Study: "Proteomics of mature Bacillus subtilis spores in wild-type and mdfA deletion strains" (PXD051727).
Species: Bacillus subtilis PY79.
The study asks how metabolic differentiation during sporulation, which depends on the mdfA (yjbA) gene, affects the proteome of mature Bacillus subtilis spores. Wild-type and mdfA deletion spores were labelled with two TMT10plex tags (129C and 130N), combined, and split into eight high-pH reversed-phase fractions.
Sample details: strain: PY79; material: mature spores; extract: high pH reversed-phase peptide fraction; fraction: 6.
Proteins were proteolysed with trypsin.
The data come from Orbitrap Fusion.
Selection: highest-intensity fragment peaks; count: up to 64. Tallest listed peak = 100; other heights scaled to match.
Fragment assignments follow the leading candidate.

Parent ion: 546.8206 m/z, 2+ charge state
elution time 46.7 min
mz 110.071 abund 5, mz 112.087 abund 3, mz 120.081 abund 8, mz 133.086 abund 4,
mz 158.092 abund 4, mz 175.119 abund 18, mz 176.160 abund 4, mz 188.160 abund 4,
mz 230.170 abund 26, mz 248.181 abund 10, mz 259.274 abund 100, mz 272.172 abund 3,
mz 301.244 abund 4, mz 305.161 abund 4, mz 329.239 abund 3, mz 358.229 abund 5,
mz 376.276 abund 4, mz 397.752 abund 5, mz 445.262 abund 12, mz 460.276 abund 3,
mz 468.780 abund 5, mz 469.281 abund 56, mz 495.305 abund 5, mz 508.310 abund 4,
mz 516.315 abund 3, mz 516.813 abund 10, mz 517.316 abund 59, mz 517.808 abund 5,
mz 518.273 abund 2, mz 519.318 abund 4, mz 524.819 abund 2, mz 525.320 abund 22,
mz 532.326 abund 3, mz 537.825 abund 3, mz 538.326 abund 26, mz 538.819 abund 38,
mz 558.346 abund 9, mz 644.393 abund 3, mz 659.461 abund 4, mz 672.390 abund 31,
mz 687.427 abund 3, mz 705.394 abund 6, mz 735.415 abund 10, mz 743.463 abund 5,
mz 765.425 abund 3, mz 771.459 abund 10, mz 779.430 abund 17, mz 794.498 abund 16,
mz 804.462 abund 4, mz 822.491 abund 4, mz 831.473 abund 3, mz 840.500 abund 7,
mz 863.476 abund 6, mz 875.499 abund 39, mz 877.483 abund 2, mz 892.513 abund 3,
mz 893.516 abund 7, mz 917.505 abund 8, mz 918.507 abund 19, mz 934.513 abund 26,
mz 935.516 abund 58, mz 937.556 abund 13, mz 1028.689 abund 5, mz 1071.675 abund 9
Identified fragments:
  175.119 y1
  735.415 y6
  358.229 b1
  445.262 b2
  558.346 b3
  672.390 b4
  771.459 b5
  158.092 y1-NH3
  305.161 y2-NH3
  518.273 y4-NH3
  644.393 a4
  743.463 a5
  112.087 imm. R-NH3
  120.081 imm. F
  230.170 whole tag
Peptide candidates:
  (+229.16)-QSLNVFR, probability 0.99
Mods: a TMT 6/10/11-plex tag on the N-terminus; Precursor mass error: -2.2 ppm; Cleavages seen: 6 of 6; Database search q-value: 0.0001; Protein: Tryptophan synthase beta chain (trpB, P07600); Residues: 145-151; Organism: Bacillus subtilis; Observed mass: 1091.627 Da; Residues the ladder does not order: none